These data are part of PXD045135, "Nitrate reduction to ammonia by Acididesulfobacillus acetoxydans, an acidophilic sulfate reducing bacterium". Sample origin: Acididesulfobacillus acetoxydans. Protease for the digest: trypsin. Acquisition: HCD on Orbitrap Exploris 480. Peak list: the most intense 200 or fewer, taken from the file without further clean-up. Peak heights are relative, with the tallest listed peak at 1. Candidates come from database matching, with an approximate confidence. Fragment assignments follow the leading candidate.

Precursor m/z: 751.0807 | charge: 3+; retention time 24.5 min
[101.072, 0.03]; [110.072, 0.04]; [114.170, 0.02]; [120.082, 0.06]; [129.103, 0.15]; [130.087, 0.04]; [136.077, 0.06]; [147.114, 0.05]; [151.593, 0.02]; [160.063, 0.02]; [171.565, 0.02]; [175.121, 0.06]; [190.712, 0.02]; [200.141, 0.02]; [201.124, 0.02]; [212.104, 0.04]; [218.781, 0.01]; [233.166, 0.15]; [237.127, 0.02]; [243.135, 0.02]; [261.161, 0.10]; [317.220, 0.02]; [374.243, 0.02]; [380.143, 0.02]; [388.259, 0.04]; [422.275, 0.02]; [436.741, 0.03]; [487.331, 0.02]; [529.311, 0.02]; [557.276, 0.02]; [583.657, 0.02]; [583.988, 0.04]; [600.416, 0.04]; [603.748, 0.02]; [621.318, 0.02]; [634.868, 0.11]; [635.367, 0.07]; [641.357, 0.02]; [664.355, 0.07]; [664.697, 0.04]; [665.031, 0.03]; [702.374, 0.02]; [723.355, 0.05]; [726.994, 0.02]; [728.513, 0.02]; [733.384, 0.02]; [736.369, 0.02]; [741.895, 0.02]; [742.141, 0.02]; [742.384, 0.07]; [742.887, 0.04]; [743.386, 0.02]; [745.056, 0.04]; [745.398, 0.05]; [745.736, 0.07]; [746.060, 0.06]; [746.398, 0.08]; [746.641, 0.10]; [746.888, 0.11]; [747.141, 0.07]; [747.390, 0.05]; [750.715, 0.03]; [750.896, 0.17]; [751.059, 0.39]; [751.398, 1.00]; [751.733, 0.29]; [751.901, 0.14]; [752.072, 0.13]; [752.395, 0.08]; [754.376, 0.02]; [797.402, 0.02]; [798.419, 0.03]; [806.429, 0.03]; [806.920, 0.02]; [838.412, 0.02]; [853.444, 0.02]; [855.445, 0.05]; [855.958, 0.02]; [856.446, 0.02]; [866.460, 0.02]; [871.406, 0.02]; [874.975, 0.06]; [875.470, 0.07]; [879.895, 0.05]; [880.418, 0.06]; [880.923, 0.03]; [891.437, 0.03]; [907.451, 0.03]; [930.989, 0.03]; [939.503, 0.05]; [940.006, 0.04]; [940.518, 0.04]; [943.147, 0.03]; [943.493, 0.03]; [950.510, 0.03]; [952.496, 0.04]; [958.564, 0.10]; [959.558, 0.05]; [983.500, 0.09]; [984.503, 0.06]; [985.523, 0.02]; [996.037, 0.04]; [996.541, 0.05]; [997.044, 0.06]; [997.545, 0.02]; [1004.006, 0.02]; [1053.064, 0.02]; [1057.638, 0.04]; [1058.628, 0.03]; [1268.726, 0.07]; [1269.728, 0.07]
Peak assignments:
m/z 147.11: y1 +K
m/z 317.22: y3 +GL
m/z 388.26: y4 +A
m/z 487.33: y5 +V
m/z 600.42: y6 +L
m/z 728.51: y7 +K
m/z 422.28: y8^2 +D
m/z 958.56: y9 +D
m/z 1057.64: y10 +V
m/z 529.31: y10^2
m/z 1268.73: y12 +PN
m/z 634.87: y12^2
m/z 806.43: y15^2 +NTQ
m/z 874.98: y16^2 +H
m/z 939.50: y17^2 +E
m/z 996.04: y18^2 +L
m/z 261.16: b2 +FI
m/z 374.24: b3 +L
m/z 855.45: b7
m/z 983.50: b8 +Q
m/z 1053.06: b19^2
m/z 129.10: y1-H2O
m/z 130.09: y1-NH3
m/z 866.46: y16-NH3^2
m/z 930.99: y17-NH3^2
m/z 736.37: b6-H2O
m/z 838.41: b7-NH3
m/z 233.17: a2
m/z 212.10: internal PN
m/z 243.14: internal LE
m/z 101.07: immonium Q
m/z 110.07: immonium H
m/z 120.08: immonium F
m/z 635.37: y12^2+i
m/z 856.45: b7+i
m/z 875.47: y16^2+i
m/z 940.01: y17^2+i
m/z 959.56: y9+i
m/z 984.50: b8+i
m/z 996.54: y18^2+i
m/z 997.04: y18^2+2i
m/z 997.55: y18^2+3i
m/z 1269.73: y12+i
Match: FILEHNTQPNVDDKLVAGLK
Confidence in the match: secure, 99%
Mods: none
Formula: C101H163N27O31
Mass error: +8.6 ppm
Explained intensity: 33%
Backbone bonds with an ion: 15 of 19
Taxon: Acididesulfobacillus acetoxydans
Observed mass: 2250.220 Da
Residues whose order the peaks leave open: F1-I2, N6-T7, P9-N10, G18-L19